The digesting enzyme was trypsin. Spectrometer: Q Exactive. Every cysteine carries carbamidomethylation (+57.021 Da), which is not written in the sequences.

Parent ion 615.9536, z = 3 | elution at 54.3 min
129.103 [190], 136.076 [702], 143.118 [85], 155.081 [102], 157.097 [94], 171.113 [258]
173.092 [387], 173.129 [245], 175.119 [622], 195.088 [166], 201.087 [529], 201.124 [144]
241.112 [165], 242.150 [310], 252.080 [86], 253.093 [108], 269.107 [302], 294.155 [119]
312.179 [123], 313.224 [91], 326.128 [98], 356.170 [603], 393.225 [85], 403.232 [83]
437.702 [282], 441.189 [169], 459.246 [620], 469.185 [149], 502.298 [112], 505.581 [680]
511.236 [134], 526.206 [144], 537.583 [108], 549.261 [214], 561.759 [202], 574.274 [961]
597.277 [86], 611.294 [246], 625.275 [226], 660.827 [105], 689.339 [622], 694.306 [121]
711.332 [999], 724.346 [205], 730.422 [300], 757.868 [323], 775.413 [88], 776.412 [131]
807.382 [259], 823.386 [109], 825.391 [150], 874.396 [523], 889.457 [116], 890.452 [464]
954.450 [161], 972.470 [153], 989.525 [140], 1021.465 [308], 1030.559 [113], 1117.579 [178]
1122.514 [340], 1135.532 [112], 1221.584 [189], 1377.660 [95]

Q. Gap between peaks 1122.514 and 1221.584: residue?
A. The spacing of 99.070 matches valine (V), whose residue mass is 99.068.

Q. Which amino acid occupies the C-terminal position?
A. Arginine [R].

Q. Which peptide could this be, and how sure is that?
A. AEMHGVVTFYHDFHR
Confidence: 0.99

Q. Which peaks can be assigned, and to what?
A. 175.119: y(1); 312.179: y(2); 459.246: y(3); 574.274: y(4); 711.332: y(5); 356.170: y(5)^2; 874.396: y(6); 437.702: y(6)^2; 1021.465: y(7); 511.236: y(7)^2; 1122.514: y(8); 561.759: y(8)^2; 1221.584: y(9); 611.294: y(9)^2; 660.827: y(10)^2; 1377.660: y(11); 689.339: y(11)^2; 757.868: y(12)^2; 505.581: y(12)^3; 823.386: y(13)^2; 549.261: y(13)^3; 201.087: b(2); 469.185: b(4); 526.206: b(5); 625.275: b(6); 724.346: b(7); 825.391: b(8); 972.470: b(9); 1135.532: b(10); 694.306: b(12)^2; 807.382: b(8)-H2O; 954.450: b(9)-H2O; 173.092: a(2); 441.189: a(4); 129.103: GV-CO internal; 157.097: GV internal; 173.129: VT-CO internal; 195.088: HG internal; 201.124: VT internal; 241.112: MH-CO internal; 253.093: HD internal; 269.107: MH internal; 294.155: HGV internal; 326.128: MHG internal; 393.225: HGVV internal; 136.076: imm Y